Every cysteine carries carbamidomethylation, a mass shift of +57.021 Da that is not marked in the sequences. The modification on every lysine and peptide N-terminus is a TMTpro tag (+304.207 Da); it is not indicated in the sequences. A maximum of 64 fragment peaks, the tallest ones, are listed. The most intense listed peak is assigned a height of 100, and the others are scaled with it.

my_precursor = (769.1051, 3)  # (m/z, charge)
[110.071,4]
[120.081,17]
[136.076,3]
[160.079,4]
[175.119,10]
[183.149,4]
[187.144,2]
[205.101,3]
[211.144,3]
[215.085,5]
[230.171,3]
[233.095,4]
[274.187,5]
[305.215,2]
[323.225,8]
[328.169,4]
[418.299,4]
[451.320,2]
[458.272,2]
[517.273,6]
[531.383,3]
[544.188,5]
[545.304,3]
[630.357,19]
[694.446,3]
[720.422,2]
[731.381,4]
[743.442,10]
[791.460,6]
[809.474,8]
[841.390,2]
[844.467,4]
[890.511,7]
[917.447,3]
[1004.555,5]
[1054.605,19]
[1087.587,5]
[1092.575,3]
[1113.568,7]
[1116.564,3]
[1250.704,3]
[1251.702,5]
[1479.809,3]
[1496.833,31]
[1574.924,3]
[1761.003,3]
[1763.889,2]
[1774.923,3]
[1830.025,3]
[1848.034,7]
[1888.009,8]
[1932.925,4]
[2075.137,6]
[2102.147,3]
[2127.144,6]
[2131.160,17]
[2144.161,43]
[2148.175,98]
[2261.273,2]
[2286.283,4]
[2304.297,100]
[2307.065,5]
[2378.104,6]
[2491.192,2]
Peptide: ILYDQTGRPILWSPVSR
How sure: very strong, 99%
Modified residues: only the fixed ones; Calculated monoisotopic mass: 2304.2915 Da; Mass error: +0.9 ppm; Bond coverage: 10 of 16; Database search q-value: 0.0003
Peak identities:
136.076: immonium Y
175.119: y1
305.215: cleaved tag
418.299: b1
458.272: y4
531.383: b2
545.304: y5
694.446: b3
731.381: y6
791.460: b4-H2O
809.474: b4
844.467: y7
1054.605: y9
1250.704: y11-NH3
1251.702: b8
1479.809: y13-NH3
1496.833: y13
1574.924: b11
1761.003: b12
1774.923: y15
1830.025: b13-H2O
1848.034: b13
1888.009: y16

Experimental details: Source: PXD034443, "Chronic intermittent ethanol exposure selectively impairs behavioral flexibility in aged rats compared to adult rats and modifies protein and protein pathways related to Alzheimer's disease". The analysed material came from Rattus norvegicus. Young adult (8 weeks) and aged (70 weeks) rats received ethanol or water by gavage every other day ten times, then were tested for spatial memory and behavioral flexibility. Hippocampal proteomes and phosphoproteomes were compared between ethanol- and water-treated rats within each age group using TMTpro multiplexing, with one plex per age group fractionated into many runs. Experimental condition: material: hippocampus; time: young adult (8 weeks old at start); tmt mix: ethanol gavage and water gavage rats; fraction: 18. Protein digestion was performed with trypsin. Recorded on Q Exactive HF.